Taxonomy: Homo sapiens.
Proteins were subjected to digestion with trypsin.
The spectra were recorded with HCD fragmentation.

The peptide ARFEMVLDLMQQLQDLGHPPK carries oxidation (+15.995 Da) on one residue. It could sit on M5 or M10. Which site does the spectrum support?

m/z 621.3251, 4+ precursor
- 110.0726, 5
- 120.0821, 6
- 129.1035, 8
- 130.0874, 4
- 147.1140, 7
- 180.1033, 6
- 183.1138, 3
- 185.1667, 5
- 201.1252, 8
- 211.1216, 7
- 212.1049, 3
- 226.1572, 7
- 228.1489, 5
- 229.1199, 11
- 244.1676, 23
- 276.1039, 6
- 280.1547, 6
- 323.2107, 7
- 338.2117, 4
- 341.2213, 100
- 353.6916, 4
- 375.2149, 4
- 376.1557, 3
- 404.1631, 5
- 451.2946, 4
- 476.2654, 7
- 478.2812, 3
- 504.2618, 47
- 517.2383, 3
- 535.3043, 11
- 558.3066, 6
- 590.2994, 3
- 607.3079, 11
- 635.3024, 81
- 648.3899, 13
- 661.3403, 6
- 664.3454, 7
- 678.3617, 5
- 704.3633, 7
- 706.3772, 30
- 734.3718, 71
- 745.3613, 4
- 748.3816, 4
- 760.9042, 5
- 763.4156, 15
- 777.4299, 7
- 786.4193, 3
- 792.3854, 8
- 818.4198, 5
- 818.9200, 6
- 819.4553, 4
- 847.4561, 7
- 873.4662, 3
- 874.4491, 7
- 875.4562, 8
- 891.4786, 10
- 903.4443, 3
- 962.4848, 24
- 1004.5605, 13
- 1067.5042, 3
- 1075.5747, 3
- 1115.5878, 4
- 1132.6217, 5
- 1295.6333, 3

It is on M10, making the peptide ARFEMVLDLM[Oxidation]QQLQDLGHPPK. On the basis of b5 at 635.3024, b6 at 734.3718 and b8 at 962.4848, the site that fits is M10, not M5.

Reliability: almost certain
Ions assigned:
* 110.07 = immonium H
* 120.08 = immonium F
* 129.10 = y1-18
* 130.09 = y1-17
* 147.11 = y1
* 201.13 = internal LD-28
* 211.12 = b2-17
* 226.16 = y2-18
* 228.15 = b2
* 229.12 = internal LD
* 244.17 = y2
* 276.10 = internal M[Oxidation]Q
* 323.21 = y3-18
* 341.22 = y3
* 375.21 = b3
* 376.16 = internal DLM[Oxidation]
* 404.16 = internal M[Oxidation]QQ
* 476.27 = a4
* 478.28 = y4
* 504.26 = b4
* 535.30 = y5
* 607.31 = a5
* 635.30 = b5
* 648.39 = y6
* 704.36 = y12^2
* 706.38 = a6
* 734.37 = b6
* 760.90 = y13^2
* 763.42 = y7
* 786.42 = y14-64^2
* 818.42 = y14^2
* 818.92 = y14^2+i
* 847.46 = b7
* 873.47 = y8-18
* 874.45 = y8-17
* 875.46 = y8-17+i
* 891.48 = y8
* 962.48 = b8
* 1004.56 = y9
* 1075.57 = b9
* 1115.59 = y10-17
* 1132.62 = y10